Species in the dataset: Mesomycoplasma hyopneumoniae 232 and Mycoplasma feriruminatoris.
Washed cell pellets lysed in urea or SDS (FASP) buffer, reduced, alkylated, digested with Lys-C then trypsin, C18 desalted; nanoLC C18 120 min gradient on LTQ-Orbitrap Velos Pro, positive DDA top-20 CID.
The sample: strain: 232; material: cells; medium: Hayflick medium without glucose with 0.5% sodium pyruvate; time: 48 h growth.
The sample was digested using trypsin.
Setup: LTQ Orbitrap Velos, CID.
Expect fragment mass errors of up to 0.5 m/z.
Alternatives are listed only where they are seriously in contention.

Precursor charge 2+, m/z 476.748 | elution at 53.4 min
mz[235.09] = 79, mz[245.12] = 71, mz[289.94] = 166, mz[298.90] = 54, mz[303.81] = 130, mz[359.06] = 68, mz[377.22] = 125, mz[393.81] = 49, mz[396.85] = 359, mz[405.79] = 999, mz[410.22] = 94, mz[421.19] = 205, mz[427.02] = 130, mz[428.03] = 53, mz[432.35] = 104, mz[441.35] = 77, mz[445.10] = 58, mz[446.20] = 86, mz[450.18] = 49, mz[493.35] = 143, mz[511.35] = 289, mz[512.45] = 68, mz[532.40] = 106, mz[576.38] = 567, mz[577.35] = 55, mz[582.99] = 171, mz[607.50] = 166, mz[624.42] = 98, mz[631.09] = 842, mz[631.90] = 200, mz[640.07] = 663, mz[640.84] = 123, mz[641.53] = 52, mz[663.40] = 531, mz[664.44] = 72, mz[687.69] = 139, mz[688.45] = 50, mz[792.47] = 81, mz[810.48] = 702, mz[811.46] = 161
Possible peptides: {"AAFSPNFAK": "confident, 99%"}
PTMs: none | Molecular formula: C45H65N11O12 | Matched intensity: 41% | Observed mass: 951.481 Da | Order taken from the database: P5-K9
Peak labels:
mz[235.09] = 79 unassigned, mz[245.12] = 71 unassigned, mz[289.94] = 166 unassigned, mz[298.90] = 54 unassigned, mz[303.81] = 130 unassigned, mz[359.06] = 68 unassigned, mz[377.22] = 125 b4+, mz[393.81] = 49 unassigned, mz[396.85] = 359 unassigned, mz[405.79] = 999 y7++, mz[410.22] = 94 unassigned, mz[421.19] = 205 unassigned, mz[427.02] = 130 unassigned, mz[428.03] = 53 unassigned, mz[432.35] = 104 unassigned, mz[441.35] = 77 y8++, mz[445.10] = 58 unassigned, mz[446.20] = 86 unassigned, mz[450.18] = 49 unassigned, mz[493.35] = 143 unassigned, mz[511.35] = 289 unassigned, mz[512.45] = 68 unassigned, mz[532.40] = 106 unassigned, mz[576.38] = 567 y5+, mz[577.35] = 55 y5+ 13C, mz[582.99] = 171 unassigned, mz[607.50] = 166 unassigned, mz[624.42] = 98 unassigned, mz[631.09] = 842 unassigned, mz[631.90] = 200 unassigned, mz[640.07] = 663 unassigned, mz[640.84] = 123 unassigned, mz[641.53] = 52 unassigned, mz[663.40] = 531 y6+, mz[664.44] = 72 y6+ 13C, mz[687.69] = 139 unassigned, mz[688.45] = 50 unassigned, mz[792.47] = 81 y7-H2O+, mz[810.48] = 702 y7+, mz[811.46] = 161 y7+ 13C